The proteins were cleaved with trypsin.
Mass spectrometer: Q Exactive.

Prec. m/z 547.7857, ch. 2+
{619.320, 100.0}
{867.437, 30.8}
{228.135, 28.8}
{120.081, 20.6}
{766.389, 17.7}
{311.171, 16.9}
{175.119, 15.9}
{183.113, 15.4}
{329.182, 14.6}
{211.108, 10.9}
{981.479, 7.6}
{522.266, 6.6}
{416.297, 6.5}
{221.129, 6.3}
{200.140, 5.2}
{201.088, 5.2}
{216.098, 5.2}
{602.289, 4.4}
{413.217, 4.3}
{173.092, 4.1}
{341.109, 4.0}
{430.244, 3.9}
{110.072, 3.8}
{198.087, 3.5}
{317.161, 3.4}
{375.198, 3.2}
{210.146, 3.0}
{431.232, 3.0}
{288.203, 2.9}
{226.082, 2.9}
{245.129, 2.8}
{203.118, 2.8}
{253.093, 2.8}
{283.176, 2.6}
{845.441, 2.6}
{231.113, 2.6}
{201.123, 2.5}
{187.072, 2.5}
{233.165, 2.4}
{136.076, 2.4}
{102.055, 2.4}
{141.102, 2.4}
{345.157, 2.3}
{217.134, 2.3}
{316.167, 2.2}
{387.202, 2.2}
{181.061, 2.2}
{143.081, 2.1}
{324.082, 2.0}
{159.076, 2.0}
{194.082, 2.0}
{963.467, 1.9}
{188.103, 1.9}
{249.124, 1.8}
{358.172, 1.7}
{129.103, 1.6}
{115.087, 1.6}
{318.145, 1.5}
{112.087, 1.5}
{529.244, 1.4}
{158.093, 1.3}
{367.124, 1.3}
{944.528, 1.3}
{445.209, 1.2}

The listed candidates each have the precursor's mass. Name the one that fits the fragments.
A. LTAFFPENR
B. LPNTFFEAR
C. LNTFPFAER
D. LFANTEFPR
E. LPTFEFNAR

C, LNTFPFAER. Ion types: b and y; matched: 2 for A, 4 for B, 9 for C, 2 for D and 2 for E.

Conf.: secure
Fragment matches:
175.119 → y1
375.198 → y3
522.266 → y4
619.320 → y5
766.389 → y6
867.437 → y7
981.479 → y8
228.135 → b2
329.182 → b3
158.093 → y1-NH3
358.172 → y3-NH3
602.289 → y5-NH3
963.467 → y8-H2O
211.108 → b2-NH3
311.171 → b3-H2O
200.140 → a2
173.092 → int(AE-CO)
188.103 → int(NT-CO)
198.087 → int(NT-H2O)
201.088 → int(AE)
216.098 → int(NT)
217.134 → int(FP-CO)
221.129 → int(TF-CO)
231.113 → int(TF-H2O)
245.129 → int(FP)
249.124 → int(TF)
316.167 → int(PFA)
445.209 → int(PFAE)
102.055 → imm E
112.087 → imm R-NH3
120.081 → imm F